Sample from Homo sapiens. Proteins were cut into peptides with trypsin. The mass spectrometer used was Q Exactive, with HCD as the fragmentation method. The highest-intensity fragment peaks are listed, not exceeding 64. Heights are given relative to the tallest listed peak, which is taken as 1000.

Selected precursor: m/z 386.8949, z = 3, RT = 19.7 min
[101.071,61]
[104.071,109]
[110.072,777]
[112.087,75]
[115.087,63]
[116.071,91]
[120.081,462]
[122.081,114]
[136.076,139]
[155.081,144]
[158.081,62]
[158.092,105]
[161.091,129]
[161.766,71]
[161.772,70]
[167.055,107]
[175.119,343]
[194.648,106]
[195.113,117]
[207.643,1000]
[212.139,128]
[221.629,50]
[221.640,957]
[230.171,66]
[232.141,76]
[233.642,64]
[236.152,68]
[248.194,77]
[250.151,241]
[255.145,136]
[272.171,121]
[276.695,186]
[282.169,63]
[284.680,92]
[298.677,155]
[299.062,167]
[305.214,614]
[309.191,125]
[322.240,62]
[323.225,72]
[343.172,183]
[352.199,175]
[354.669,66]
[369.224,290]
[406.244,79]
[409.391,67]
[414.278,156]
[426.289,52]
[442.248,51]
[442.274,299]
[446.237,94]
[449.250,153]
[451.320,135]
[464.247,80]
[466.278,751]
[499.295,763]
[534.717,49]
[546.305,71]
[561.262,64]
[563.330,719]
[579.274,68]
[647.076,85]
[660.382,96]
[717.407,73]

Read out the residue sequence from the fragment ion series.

A neutral mass of 1157.663 Da follows from the precursor at m/z 386.8949 with charge 3+.

y ladder as read from the C-terminus, with water plus a proton (19.018) as the base:
y1 175.119: +156.101 = R
y2 272.171: +97.052 = P
y3 369.224: +97.053 = P
y4 466.278: +97.054 = P
y5 563.330: +97.052 = P
y6 660.382: +97.052 = P
y7 717.407: +57.025 = G
Delta mass, final y ion to intact peptide (MH+): 441.26 = H with the terminal +304.21

The b ladder begins at 1.007 (a proton) and is read from the N-terminus:
b1 442.274: +441.267 = H with the terminal +304.21
b2 499.295: +57.021 = G

The matching sequence is [TMTpro]-HGPPPPPR, which has a calculated mass of 1157.663 Da.

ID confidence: very strong
Identified fragments: 110.072 = immonium H; 112.087 = immonium R-NH3; 155.081 = internal GP; 158.092 = y1-NH3; 175.119 = y1; 195.113 = internal PP; 221.640 = b1²⁺; 233.642 = y4²⁺; 250.151 = b2²⁺; 255.145 = y2-NH3; 272.171 = y2; 282.169 = y5²⁺; 298.677 = b3²⁺; 305.214 = intact tag; 352.199 = y3-NH3; 369.224 = y3; 414.278 = a1; 442.274 = b1; 449.250 = y4-NH3; 466.278 = y4; 499.295 = b2; 546.305 = y5-NH3; 563.330 = y5; 660.382 = y6; 717.407 = y7